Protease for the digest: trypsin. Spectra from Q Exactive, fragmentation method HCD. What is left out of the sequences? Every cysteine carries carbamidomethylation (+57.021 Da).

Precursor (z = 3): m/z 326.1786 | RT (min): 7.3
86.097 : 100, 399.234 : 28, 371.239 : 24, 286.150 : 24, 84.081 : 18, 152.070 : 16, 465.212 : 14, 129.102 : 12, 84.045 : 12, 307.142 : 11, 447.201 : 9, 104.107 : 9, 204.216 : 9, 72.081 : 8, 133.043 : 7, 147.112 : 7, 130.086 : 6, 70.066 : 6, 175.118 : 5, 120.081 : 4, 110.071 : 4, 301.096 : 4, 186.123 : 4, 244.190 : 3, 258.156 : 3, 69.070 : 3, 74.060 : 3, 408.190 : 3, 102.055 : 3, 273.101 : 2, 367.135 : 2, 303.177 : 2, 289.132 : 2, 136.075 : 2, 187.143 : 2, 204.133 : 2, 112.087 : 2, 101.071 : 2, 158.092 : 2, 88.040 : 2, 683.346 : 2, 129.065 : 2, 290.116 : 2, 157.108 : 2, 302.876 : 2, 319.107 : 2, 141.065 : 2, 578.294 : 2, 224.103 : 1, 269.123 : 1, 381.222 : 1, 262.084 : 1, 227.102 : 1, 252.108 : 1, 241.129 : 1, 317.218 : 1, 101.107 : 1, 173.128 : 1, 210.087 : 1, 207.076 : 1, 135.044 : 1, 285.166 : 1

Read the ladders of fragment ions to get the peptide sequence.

The uncharged mass of the precursor at m/z 326.1786 (3+) is 975.514 Da.

y ladder from the C-terminus, baseline water + proton = 19.018:
y1 147.112: +128.094 = K
y2 307.142: +160.030 = C(+57.02)
y3 408.190: +101.048 = T
y4 465.212: +57.022 = G
y5 578.294: +113.082 = L/I
Gap from the last y ion to MH+: 398.23 = an unresolved gap

The b ladder begins at 1.007 (a proton) and is read from the N-terminus:
b2 286.150: +285.143 = maybe E + R, or V + W; order not shown
b3 399.234: +113.084 = L/I

These singly charged ions give only part of the sequence: [gap 285.143]LLGTCK. Each L may be isoleucine.

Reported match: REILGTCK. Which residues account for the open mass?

RE accounts for the 285.143 gap (calc. 285.144).
Calculated mass 975.517 Da; observed 975.514 Da.

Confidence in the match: 99%
Ion assignments: y1 +K at 147.112 | y1^2 at 74.060 | y2 +C at 307.142 | y3 +T at 408.190 | y4 +G at 465.212 | y5 +L at 578.294 | b2 +RE at 286.150 | b3 +I at 399.234 | y1-18 at 129.102 | y1-17 at 130.086 | y2-18 at 289.132 | y2-17 at 290.116 | y4-18 at 447.201 | y4-18^2 at 224.103 | b2-17 at 269.123 | b3-18 at 381.222 | a2 at 258.156 | a3 at 371.239 | int(TC) at 262.084 | int(GTC-18) at 301.096 | int(GTC) at 319.107 | imm(E-18) at 84.045 | imm(K-17) at 84.081 | imm(L/I) at 86.097 | imm(K) at 101.107 | imm(E) at 102.055 | imm(R-17) at 112.087 | imm(C(cam)) at 133.043